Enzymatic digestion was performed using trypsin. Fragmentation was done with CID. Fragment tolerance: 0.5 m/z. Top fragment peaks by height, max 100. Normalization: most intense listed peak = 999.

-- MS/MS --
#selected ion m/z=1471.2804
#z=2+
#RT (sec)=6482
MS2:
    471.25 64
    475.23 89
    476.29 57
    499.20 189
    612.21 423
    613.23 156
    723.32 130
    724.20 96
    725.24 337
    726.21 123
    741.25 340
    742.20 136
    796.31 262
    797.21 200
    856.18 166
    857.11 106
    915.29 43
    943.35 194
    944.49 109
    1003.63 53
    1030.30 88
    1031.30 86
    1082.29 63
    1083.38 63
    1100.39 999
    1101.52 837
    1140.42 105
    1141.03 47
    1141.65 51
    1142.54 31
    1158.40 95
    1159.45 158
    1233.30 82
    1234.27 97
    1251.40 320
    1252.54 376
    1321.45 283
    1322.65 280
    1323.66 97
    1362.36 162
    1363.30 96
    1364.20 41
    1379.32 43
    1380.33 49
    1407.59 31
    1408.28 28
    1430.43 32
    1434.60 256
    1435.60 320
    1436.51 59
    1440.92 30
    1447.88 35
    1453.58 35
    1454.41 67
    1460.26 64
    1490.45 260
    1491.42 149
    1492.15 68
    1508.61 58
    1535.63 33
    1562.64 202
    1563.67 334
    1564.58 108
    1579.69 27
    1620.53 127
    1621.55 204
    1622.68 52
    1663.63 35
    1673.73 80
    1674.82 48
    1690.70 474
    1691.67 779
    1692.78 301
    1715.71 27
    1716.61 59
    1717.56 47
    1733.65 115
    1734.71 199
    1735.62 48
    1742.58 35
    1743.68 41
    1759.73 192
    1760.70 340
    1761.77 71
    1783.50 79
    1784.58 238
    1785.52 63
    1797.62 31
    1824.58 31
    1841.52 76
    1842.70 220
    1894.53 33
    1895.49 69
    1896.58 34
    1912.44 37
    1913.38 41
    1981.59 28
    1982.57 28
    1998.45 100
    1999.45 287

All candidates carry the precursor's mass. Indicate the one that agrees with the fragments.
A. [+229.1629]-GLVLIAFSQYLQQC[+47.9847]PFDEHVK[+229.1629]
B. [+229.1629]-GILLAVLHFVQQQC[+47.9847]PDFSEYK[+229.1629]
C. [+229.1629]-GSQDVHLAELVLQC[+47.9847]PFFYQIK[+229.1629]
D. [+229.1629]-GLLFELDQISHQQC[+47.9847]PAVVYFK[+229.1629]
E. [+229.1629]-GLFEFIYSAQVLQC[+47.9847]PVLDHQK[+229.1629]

A

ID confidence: fairly high, 90%
Peaks accounted for: [(1100.39, "y7"), (1101.52, "y7 13C"), (1690.70, "b13"), (612.21, "y3 or b4"), (741.25, "y4"), (725.24, "b5"), (1251.40, "y8"), (1321.45, "b10"), (796.31, "b6"), (1490.45, "y10-NH3"), (1434.60, "b11"), (1562.64, "b12"), (943.35, "b7"), (499.20, "b3"), (856.18, "y5"), (1362.36, "y9-NH3"), (1491.42, "y10-NH3 13C"), (742.20, "y4 13C"), (1620.53, "y11"), (726.21, "b5 13C"), (944.49, "b7 13C"), (857.11, "y5 13C"), (1140.42, "b9-H2O"), (1234.27, "y8-NH3 or b19++"), (1363.30, "y9-NH3 13C"), (1158.40, "b9"), (475.23, "y2"), (1030.30, "b8"), (1233.30, "y8-H2O"), (1673.73, "b13-NH3"), (1783.50, "y12"), (471.25, "a3"), (1082.29, "y7-H2O"), (1083.38, "y7-NH3"), (1674.82, "b13-NH3 13C"), (1379.32, "y9")]